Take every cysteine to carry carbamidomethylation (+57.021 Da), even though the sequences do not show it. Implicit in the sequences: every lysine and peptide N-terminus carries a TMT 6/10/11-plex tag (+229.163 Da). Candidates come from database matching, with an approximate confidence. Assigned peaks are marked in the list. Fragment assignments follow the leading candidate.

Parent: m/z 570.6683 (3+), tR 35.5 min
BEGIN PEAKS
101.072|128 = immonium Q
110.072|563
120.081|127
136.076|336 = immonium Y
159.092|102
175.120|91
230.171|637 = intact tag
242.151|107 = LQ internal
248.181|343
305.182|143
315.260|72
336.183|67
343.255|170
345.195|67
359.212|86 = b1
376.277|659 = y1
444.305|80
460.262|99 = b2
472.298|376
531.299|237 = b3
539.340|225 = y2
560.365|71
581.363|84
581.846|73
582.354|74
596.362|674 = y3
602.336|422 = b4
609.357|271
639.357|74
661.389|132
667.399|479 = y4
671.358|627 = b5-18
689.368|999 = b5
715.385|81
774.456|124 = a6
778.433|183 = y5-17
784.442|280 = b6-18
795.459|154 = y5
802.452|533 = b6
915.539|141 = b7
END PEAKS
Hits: {"ETAASLLQAGYK": "99%"}
Modifications: only the fixed ones; Chemical formula: C71[13C]8H130N16[15N]2O23; Calculated mass: 1708.9765 Da; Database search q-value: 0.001; Protein match: Prothrombin (F2, P00734); Residues: 487-498; Protein's organism: Homo sapiens; Measured neutral mass: 1708.983 Da; Stretches of unproven order: none

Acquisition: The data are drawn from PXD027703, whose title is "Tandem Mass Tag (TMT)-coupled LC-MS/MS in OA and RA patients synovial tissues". Sample from Homo sapiens. The sample: run type: fraction series; material: synovial tissue; mixed groups: rheumatoid arthritis pools and osteoarthritis pools; extract: high pH reversed-phase peptide fraction. Proteolysis was carried out with trypsin. Fragment spectra were generated by HCD and measured on Q Exactive.